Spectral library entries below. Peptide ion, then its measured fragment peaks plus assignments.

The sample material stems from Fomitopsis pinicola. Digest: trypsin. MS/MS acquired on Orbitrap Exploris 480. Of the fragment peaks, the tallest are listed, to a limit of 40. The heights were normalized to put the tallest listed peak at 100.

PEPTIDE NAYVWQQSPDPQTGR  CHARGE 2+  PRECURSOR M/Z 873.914
* 136.076	47 "immonium Y"
* 158.092	8 "a2+"
* 159.093	10 "immonium W"
* 186.087	23 "b2+"
* 199.180	7
* 226.557	100
* 286.153	6 "internal VW"
* 321.156	8 "a3+"
* 349.150	48 "b3+"
* 414.212	7 "internal VWQ"
* 448.217	8 "b4+"
* 558.300	84 "y5+"
* 673.322	8 "y6+"
* 770.378	24 "y7+"
* 857.406	20 "y8+"
* 985.468	24 "y9+"
* 1096.505	13 "y10-NH3+"
* 1113.527	20 "y10+"
* 1299.596	38 "y11+"
* 1300.616	22
* 1398.683	11 "y12+"
Assignment confidence: secure, 99%

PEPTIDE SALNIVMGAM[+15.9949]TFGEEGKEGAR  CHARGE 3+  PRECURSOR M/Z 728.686
* 131.082	29 "a2+"
* 159.076	27 "b2+"
* 174.516	14
* 175.118	14 "y1+"
* 177.101	11
* 185.163	11
* 200.139	14 "internal LN-CO"
* 203.051	11
* 213.159	21 "internal IV"
* 226.530	16
* 226.562	100
* 226.586	11
* 228.134	67 "internal LN"
* 231.116	11 "internal VM"
* 247.675	9
* 267.100	10
* 272.163	32 "b3+"
* 378.752	13
* 386.204	17 "b4+"
* 482.258	16 "b5-NH3+"
* 493.052	11
* 535.219	13
* 617.337	21 "y6+"
* 664.303	14 "y12++"
* 696.322	16
* 697.338	12
* 746.380	16 "y7+"
* 761.854	34 "y15-CH4SO++"
* 793.849	31 "y15++"
* 811.374	14
* 834.908	12
* 843.389	20 "y16++"
* 843.887	28 "y16++ M+1"
* 932.440	54 "y9+"
* 1017.554	18
* 1079.515	34 "y10+"
* 1180.563	31 "y11+"
* 1455.679	13
Assignment confidence: probable, 85%
Close rivals: SALNIVM[+15.9949]GAMTFGEEGKEGAR: outside chance, 15%

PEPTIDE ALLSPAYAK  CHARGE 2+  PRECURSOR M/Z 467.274
* 120.081	32
* 129.102	55 "y1-H2O+"
* 130.087	11 "y1-NH3+"
* 136.076	16 "immonium Y"
* 141.103	9 "internal PA-CO"
* 147.113	19 "y1+"
* 157.133	100 "a2+"
* 169.096	13 "internal PA"
* 173.128	9
* 175.119	17
* 178.053	34
* 185.128	53 "b2+"
* 186.123	9
* 187.109	8
* 201.123	11 "y2-NH3+"
* 214.118	20
* 226.533	39
* 226.566	43
* 249.042	16
* 260.197	10
* 275.156	19 "y5++"
* 332.160	10 "internal PAY"
* 350.927	8
* 374.140	8
* 381.215	18 "y3+"
* 402.273	12
* 403.204	9
* 416.260	9
* 419.188	10
* 436.744	11
* 473.309	23
* 529.342	15
* 549.302	40 "y5+"
* 590.059	9
* 636.335	42 "y6+"
* 643.421	10
* 749.415	41 "y7+"
* 758.302	8
* 829.354	10
* 872.472	16
Assignment confidence: secure, 99%